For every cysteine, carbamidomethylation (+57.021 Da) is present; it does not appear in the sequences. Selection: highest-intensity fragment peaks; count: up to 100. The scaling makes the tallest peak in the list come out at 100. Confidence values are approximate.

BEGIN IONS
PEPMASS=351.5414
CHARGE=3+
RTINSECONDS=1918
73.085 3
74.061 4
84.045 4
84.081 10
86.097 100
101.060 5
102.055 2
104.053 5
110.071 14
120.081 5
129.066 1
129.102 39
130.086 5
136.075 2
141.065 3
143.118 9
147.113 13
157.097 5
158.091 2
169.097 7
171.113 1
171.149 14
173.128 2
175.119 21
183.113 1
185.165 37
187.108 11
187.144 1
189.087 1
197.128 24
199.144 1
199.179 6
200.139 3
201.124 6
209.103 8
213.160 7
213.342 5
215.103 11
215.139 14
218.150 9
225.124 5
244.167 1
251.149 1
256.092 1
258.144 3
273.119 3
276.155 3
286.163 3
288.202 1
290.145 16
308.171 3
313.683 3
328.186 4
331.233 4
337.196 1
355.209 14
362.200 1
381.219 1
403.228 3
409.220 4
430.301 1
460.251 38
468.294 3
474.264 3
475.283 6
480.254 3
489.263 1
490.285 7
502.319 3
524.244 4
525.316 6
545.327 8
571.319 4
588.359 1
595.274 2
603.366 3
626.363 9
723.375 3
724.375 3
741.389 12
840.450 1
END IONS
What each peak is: 147.113 (y1 +K); 74.061 (y1++); 218.150 (y2 +A); 355.209 (y3 +H); 468.294 (y4 +I); 525.316 (y5 +G); 626.363 (y6 +T); 313.683 (y6++); 741.389 (y7 +D); 840.450 (y8 +V); 213.160 (b2 +LV); 129.102 (y1-H2O); 130.086 (y1-NH3); 200.139 (y2-H2O); 201.124 (y2-NH3); 337.196 (y3-H2O); 723.375 (y7-H2O); 185.165 (a2); 143.118 (internal GI-CO); 171.113 (internal GI); 171.149 (internal VV-CO); 187.108 (internal VD-CO); 199.144 (internal VV); 209.103 (internal HA); 215.103 (internal VD); 251.149 (internal IH); 308.171 (internal GIH); 409.220 (internal TGIH); 84.081 (imm. K-NH3); 86.097 (imm. L/I); 110.071 (imm. H)
Candidate: LVVDTGIHAK 99%
Formula: C47H81N13O14
Mass error: -0.2 ppm
Explained intensity: 59%
Protein: Uncharacterized protein (DPMN_162629, A0A9D4ERV6)

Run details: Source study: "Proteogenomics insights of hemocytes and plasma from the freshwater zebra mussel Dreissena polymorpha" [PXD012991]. Species: Dreissena polymorpha. Digestion enzyme: trypsin. Instrument used: Q Exactive.